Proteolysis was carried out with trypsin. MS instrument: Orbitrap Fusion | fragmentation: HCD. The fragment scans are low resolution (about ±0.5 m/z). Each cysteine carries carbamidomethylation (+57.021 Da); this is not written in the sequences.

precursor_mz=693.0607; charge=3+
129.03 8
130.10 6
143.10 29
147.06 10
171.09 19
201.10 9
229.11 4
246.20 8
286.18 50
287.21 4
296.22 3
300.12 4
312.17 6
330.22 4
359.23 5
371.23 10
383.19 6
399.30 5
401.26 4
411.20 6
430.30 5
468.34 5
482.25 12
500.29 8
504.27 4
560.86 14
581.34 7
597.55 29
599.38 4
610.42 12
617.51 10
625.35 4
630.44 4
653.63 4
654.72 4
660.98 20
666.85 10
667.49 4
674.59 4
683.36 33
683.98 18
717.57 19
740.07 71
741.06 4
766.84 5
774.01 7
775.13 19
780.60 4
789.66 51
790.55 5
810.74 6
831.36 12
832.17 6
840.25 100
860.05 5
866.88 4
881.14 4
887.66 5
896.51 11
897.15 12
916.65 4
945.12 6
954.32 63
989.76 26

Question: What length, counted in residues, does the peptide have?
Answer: 19 residues long.

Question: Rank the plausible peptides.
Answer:
#1 VADLTVLGDHVERELALVK, probability 0.99

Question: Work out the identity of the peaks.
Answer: 840.25 = y(15) 2+, 740.07 = y(13) 2+, 954.32 = y(17) 2+, 789.66 = y(14) 2+, 286.18 = b(3), 683.36 = y(12) 2+, 597.55 = y(10) 2+, 143.10 = a(2), 989.76 = y(18) 2+, 171.09 = b(2), 560.86 = b(11) 2+, 482.25 = b(5)-H2O, 896.51 = y(16) 2+, 371.23 = a(4), 147.06 = y(1), 500.29 = b(5), 246.20 = y(2), 581.34 = b(6)-H2O, 399.30 = b(4), 860.05 = b(16) 2+, 359.23 = y(3), 430.30 = y(4), 625.35 = b(12) 2+, 229.11 = y(2)-NH3, 599.38 = b(6), 916.65 = b(17) 2+

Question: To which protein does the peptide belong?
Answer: Acetolactate synthase small subunit (ilvN, A0ABU5LRU8, Sphingomonas sanguinis), residues 82 to 100.

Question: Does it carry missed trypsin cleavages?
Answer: The chain stayed uncut after R13, which makes 1.

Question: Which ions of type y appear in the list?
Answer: y1, y2, y3, y4, y10, y12, y13, y14, y15, y16, y17 and y18.

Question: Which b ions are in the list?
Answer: b2, b3, b4, b5, b6, b11, b12, b16 and b17.